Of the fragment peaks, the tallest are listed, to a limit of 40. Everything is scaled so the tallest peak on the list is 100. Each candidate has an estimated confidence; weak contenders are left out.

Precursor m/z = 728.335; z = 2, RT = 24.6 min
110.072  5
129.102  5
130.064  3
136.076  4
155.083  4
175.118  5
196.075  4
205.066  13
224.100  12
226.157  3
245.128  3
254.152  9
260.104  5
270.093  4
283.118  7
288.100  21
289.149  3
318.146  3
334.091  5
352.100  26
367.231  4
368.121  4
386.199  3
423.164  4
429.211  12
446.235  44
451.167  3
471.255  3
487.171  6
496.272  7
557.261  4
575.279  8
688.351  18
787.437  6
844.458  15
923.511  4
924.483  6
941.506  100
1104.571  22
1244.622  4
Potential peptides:
- M[Oxidation]GM[Oxidation]YPGVLEPSSR | 0.99
PTMs: oxidation on M1 and oxidation on M3; Chemical formula: C61H98N16O21S2; Calculated mass: 1454.6534 Da; Backbone bonds with an ion: 9 of 12; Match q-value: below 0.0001; Organism: Oryctolagus cuniculus; Observed mass: 1454.655 Da; Order not shown by the fragments: M1-G2, P10-S12
Ion assignments: 175.118 -> y1 | 446.235 -> y4 | 575.279 -> y5 | 688.351 -> y6 | 787.437 -> y7 | 844.458 -> y8 | 941.506 -> y9 | 471.255 -> y9(2+) | 1104.571 -> y10 | 205.066 -> b2 | 352.100 -> b3 | 245.128 -> y2-NH3 | 429.211 -> y4-NH3 | 557.261 -> y5-H2O | 923.511 -> y9-H2O | 924.483 -> y9-NH3 | 1244.622 -> y12-CH4SO | 288.100 -> b3-CH4SO | 334.091 -> b3-H2O | 451.167 -> b4-CH4SO | 155.083 -> internal-PG | 254.152 -> internal-PGV | 318.146 -> internal-YPG | 136.076 -> imm(Y)

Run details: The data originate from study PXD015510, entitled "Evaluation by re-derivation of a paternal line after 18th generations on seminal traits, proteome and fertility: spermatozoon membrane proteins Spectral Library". Sample organism: Oryctolagus cuniculus cuniculus. Conditions of this sample: strain: paternal line R; material: spermatozoa. Enzyme: trypsin. The peptides were measured on TripleTOF 5600.